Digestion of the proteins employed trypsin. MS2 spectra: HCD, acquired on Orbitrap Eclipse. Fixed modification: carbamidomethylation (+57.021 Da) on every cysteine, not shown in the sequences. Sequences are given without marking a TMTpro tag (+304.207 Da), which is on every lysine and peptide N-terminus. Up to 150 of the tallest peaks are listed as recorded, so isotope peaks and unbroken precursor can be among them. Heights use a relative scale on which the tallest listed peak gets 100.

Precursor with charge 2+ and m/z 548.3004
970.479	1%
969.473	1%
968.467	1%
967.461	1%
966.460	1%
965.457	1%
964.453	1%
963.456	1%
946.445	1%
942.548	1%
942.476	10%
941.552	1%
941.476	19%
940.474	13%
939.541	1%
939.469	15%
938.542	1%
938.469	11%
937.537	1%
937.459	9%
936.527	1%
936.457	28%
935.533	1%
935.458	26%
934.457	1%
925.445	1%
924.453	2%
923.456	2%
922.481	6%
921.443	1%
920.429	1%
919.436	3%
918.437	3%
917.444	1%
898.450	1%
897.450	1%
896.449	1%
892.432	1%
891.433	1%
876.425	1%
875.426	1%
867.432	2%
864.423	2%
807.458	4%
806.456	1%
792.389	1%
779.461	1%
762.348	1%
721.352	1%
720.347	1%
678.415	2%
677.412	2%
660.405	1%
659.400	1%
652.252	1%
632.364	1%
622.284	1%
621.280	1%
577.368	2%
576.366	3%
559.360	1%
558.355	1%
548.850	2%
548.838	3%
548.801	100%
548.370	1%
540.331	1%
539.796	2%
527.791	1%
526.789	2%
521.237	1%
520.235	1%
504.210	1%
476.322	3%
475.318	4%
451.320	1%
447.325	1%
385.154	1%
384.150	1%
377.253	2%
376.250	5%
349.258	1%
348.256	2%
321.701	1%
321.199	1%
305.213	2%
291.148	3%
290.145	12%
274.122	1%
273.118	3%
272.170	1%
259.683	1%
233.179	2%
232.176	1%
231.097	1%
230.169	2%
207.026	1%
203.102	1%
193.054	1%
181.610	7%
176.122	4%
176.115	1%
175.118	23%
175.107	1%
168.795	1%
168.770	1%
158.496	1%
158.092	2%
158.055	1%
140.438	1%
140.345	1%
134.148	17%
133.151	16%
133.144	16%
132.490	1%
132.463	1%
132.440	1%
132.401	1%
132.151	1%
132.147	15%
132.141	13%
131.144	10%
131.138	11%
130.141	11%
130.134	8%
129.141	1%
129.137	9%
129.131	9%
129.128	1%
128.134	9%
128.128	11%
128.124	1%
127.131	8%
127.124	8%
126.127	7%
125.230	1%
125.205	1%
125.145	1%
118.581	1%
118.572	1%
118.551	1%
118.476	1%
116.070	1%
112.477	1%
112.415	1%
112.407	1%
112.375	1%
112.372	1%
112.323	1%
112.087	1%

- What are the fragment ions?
  112.09 [imm. R-NH3], 126.13 [reporter ion], 127.12 [reporter ion], 127.13 [reporter ion], 128.12 [reporter ion], 128.13 [reporter ion], 128.13 [reporter ion], 129.13 [reporter ion], 129.13 [reporter ion], 129.14 [reporter ion], 129.14 [reporter ion], 130.13 [reporter ion], 130.14 [reporter ion], 131.14 [reporter ion], 131.14 [reporter ion], 132.14 [reporter ion], 132.15 [reporter ion], 132.15 [reporter ion], 133.14 [reporter ion], 133.15 [reporter ion], 134.15 [reporter ion], 158.09 [y(1)-NH3], 175.12 [y(1)], 176.12 [y(1) iso1], 273.12 [y(2)-NH3], 274.12 [y(2)-NH3 iso1], 290.15 [y(2)], 291.15 [y(2) iso1], 305.21 [whole tag], 348.26 [a(1)], 349.26 [a(1) iso1], 376.25 [b(1)], 377.25 [b(1) iso1], 447.33 [a(2)], 475.32 [b(2)], 520.24 [y(4)], 558.36 [b(3)-H2O], 576.37 [b(3)], 577.37 [b(3) iso1], 621.28 [y(5)], 659.40 [b(4)-H2O], 677.41 [b(4)], 720.35 [y(6)], 806.46 [b(5)]

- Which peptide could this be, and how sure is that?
  AVTTEDR
Estimated confidence: almost certain, 99%
Not ruled out: nothing close

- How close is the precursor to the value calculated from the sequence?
  -2.7 ppm, based on a calculated m/z of 548.3019.

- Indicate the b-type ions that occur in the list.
  b1, b2, b3, b4 and b5.